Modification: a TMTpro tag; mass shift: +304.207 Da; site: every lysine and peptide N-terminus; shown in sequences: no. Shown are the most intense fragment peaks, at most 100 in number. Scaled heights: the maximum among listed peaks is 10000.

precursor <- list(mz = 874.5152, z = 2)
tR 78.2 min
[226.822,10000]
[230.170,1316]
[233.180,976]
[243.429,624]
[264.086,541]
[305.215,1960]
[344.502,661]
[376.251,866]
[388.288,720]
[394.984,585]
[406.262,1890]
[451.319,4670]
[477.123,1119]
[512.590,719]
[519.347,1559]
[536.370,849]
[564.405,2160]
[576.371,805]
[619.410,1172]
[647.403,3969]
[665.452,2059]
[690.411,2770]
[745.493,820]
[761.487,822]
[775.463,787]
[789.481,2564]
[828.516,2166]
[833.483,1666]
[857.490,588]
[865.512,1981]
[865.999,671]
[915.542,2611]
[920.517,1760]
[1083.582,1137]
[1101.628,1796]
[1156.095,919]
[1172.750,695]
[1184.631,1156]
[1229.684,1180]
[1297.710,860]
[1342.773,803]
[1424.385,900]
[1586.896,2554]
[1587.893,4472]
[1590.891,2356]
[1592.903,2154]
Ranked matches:
1) TLQWSYTLK	99%
PTMs: only the fixed ones
Elemental formula: C70[13C]14H132N14[15N]4O21
Monoisotopic mass: 1747.0166 Da
Matched intensity: 47%
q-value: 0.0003
Protein match: Zinc ribbon domain-containing protein (Bd3217, Q6MIE4)
Neutral mass: 1747.016 Da
Assigned peaks: 451.319 y1, 564.405 y2, 665.452 y3, 828.516 y4, 915.542 y5, 1101.628 y6, 1229.684 y7, 1342.773 y8, 406.262 b1, 519.347 b2, 647.403 b3, 833.483 b4, 920.517 b5, 1083.582 b6, 1184.631 b7, 1297.710 b8, 619.410 a3, 865.512 precursor-H2O++, 865.999 precursor-NH3++, 305.215 cleaved tag

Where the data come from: Sample source (organism): Bdellovibrio bacteriovorus HD100. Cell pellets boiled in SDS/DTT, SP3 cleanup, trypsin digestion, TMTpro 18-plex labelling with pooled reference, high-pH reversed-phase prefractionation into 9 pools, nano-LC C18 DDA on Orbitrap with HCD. Sample details: strain: HD100 and K-12 MG1655; material: cell pellet; genotype: wild type; medium: Ca/HEPES buffer. Digestion enzyme: trypsin. Mass spectrometer: Orbitrap Fusion Lumos.